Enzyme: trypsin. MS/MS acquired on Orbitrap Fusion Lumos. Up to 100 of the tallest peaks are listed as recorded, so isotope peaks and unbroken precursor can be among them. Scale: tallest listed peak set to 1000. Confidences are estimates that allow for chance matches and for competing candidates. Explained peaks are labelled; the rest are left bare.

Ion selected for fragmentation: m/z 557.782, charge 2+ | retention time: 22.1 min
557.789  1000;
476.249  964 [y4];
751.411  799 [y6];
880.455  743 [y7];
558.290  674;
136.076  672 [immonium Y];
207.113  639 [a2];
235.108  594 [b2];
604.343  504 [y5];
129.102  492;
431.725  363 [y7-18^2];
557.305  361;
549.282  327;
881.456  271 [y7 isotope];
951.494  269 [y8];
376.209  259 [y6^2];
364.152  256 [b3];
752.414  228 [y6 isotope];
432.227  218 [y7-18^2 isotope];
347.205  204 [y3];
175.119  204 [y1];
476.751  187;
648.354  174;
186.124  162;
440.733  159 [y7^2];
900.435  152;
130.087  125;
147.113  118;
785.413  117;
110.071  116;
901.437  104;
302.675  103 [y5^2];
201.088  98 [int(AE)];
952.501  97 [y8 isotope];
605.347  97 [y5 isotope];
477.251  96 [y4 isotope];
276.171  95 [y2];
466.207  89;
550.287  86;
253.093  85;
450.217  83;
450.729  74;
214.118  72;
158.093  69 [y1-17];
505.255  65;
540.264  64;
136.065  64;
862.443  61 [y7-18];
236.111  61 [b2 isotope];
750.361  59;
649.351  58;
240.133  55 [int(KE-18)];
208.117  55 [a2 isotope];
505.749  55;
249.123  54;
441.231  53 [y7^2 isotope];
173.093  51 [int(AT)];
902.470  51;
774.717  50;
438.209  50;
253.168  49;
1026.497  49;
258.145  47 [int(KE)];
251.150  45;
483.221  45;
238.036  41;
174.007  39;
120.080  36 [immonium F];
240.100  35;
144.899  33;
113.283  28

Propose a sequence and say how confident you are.
YAEFKEATR
ID confidence: high, 99%

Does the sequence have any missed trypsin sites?
The number of missed sites is 1: after K5.

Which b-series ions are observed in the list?
b2 and b3.